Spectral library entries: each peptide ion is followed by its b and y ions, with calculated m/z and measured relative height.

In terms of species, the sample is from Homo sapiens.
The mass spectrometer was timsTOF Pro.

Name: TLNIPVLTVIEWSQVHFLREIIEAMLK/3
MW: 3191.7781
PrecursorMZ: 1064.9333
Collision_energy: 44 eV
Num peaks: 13
215.139 100 b2+
329.182 54 b3+
391.237 57 y3+
442.266 54 b4+
638.387 29 b6+
751.471 41 b7+
951.587 49 b9+
1000.543 9 y16++
1065.064 21 y17++
1121.606 81 y18++
1124.136 15 b19++
1376.267 42 y23++
1432.809 41 y24++

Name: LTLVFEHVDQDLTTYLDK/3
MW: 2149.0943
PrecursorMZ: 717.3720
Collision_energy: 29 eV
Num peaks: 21
262.140 47 y2+
328.223 50 b3+
370.695 85 y6++
375.224 5 y3+
427.292 51 b4+
538.287 60 y4+
639.335 49 y5+
649.325 39 b11++
703.403 35 b6+
705.867 51 b12++
724.357 56 y12++
740.383 27 y6+
788.878 73 y13++
862.412 62 y14++
911.947 100 y15++
968.489 35 y16++
968.494 41 y8+
1019.012 51 y17++
1211.579 38 y10+
1310.647 53 y11+
1447.706 13 y12+

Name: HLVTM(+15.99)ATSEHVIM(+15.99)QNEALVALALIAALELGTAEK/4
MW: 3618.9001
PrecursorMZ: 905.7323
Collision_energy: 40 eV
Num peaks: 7
448.240 83 y4+
505.262 77 y5+
618.346 100 y6+
747.388 86 y7+
931.509 77 y9+
1002.547 97 y10+
1104.543 68 b20++

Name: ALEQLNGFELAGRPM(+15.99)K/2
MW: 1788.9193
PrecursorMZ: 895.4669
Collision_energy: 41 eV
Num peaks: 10
442.230 83 b4+
604.324 92 y5+
669.357 100 b6+
675.361 47 y6+
788.445 82 y7+
873.446 43 b8+
917.487 62 y8+
1064.556 52 y9+
1235.620 44 y11+
1348.704 47 y12+

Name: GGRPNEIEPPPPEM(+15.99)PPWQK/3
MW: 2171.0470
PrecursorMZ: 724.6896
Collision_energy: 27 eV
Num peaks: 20
427.212 73 b8++
475.738 59 b9++
524.265 37 b10++
563.273 68 y9++
572.791 53 b11++
611.290 28 b6+
611.800 44 y10++
621.317 47 b12++
655.356 57 y5+
660.326 70 y11++
724.374 52 b7+
724.848 100 y12++
759.356 46 b14++
853.416 50 b8+
856.409 59 b16++
950.469 24 b9+
951.459 52 y16++
1028.487 28 y8+
1125.540 23 y9+
1222.593 16 y10+

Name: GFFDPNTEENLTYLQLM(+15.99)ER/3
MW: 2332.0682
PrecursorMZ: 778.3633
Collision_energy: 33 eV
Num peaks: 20
304.162 29 y2+
352.166 33 b3+
403.215 61 y6++
451.197 56 y3+
467.193 73 b4+
484.747 64 y7++
564.281 17 y4+
591.813 35 y9++
692.340 100 y5+
779.336 63 b7+
805.424 74 y6+
908.378 25 b8+
933.949 43 y15++
968.487 30 y7+
991.462 52 y16++
1037.421 14 b9+
1069.535 34 y8+
1151.464 16 b10+
1264.548 4 b11+
1365.596 17 b12+

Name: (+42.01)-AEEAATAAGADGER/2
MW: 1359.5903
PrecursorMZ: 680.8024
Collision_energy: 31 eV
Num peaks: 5
304.162 78 y2+
372.140 41 b3+
476.210 100 y4+
615.262 22 b6+
686.299 84 b7+

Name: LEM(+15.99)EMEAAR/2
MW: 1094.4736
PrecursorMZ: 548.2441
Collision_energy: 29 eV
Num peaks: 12
243.134 24 b2+
246.156 14 y2+
317.193 53 y3+
390.169 22 b3+
446.236 100 y4+
519.212 19 b4+
577.276 50 y5+
650.252 25 b5+
706.319 93 y6+
779.295 26 b6+
853.354 32 y7+
982.397 44 y8+

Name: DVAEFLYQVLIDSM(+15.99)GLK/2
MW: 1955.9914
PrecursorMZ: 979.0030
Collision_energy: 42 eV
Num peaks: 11
464.254 100 y4+
562.251 100 b5+
666.313 39 y6+
675.335 96 b6+
779.397 98 y7+
838.398 78 b7+
892.481 8 y8+
991.549 91 y9+
1119.608 45 y10+
1282.671 46 y11+
1395.755 21 y12+

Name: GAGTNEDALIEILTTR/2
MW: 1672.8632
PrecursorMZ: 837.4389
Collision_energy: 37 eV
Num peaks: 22
276.167 57 y2+
287.135 39 b4+
377.214 30 y3+
401.178 38 b5+
490.298 100 y4+
530.221 12 b6+
603.382 37 y5+
645.247 47 b7+
716.285 13 b8+
732.425 60 y6+
829.369 26 b9+
845.509 60 y7+
942.453 27 b10+
958.593 31 y8+
1029.630 13 y9+
1071.495 39 b11+
1144.657 27 y10+
1184.579 14 b12+
1273.700 30 y11+
1297.663 17 b13+
1387.743 25 y12+
1398.711 3 b14+